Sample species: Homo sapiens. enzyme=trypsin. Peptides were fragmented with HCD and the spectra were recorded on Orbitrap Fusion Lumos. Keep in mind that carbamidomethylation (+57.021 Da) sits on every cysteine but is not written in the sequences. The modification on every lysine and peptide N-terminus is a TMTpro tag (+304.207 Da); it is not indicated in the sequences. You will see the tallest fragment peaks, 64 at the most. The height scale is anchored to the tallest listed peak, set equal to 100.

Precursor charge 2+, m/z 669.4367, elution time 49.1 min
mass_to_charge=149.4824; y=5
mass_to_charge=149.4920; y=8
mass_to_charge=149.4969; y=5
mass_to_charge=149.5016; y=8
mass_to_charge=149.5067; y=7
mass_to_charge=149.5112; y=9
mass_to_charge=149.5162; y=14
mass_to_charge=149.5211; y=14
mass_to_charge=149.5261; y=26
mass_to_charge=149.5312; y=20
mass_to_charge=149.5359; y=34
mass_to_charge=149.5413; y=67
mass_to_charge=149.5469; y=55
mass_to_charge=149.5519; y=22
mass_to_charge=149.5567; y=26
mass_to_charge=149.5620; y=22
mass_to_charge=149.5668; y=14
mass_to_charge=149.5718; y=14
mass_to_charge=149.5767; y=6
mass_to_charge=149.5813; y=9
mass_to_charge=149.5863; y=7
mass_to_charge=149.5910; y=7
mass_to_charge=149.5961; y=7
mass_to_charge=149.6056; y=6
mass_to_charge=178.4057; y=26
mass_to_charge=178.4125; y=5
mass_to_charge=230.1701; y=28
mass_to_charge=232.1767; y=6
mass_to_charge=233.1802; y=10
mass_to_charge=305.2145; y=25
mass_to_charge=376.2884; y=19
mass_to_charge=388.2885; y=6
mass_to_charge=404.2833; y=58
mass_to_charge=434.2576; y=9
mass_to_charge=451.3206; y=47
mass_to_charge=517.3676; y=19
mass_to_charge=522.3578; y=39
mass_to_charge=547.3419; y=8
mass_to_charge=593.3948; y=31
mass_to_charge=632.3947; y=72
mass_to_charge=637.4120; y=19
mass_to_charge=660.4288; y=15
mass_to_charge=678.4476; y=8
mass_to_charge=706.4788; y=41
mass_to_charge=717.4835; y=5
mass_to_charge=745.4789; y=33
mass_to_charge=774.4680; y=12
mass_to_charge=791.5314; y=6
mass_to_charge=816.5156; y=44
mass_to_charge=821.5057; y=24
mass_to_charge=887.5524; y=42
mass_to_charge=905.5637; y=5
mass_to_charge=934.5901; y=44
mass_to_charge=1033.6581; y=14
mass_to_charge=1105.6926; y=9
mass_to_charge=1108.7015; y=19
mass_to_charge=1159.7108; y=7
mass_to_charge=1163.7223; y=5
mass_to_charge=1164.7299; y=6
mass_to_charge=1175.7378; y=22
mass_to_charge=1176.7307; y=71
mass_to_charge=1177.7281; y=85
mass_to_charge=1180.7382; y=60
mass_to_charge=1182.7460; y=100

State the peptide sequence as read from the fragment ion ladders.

A neutral mass of 1336.859 Da follows from the precursor at m/z 669.4367 with charge 2+.

y ladder, read from the C-terminal end, beginning with water plus a proton (19.018):
y1 451.3206: +432.3028 = K(+304.21)
y2 522.3578: +71.0372 = A
y3 593.3948: +71.0370 = A
y4 706.4788: +113.0840 = L/I
y5 821.5057: +115.0269 = D
y6 934.5901: +113.0844 = L/I
What is left from the last y ion to MH+: 403.28 = V with the terminal +304.21

The b-ion series, read from the N-terminus, with a start of 1.007 (one proton):
b1 404.2833: +403.2760 = V with the terminal +304.21
b2 517.3676: +113.0843 = L/I
b3 632.3947: +115.0271 = D
b4 745.4789: +113.0842 = L/I
b5 816.5156: +71.0367 = A
b6 887.5524: +71.0368 = A
How far from the last b ion to MH+ minus water? 432.30 = K(+304.21)

So the match is VLDLAAK, and its mass works out to 1336.858 Da. Caveat: nothing in these steps tells L from I.

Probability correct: 99%
Peaks accounted for:
m/z 305.2145: intact tag
m/z 376.2884: a1
m/z 404.2833: b1
m/z 451.3206: y1
m/z 517.3676: b2
m/z 522.3578: y2
m/z 593.3948: y3
m/z 632.3947: b3
m/z 660.4288: precursor-H2O++
m/z 706.4788: y4
m/z 717.4835: a4
m/z 745.4789: b4
m/z 816.5156: b5
m/z 821.5057: y5
m/z 887.5524: b6
m/z 934.5901: y6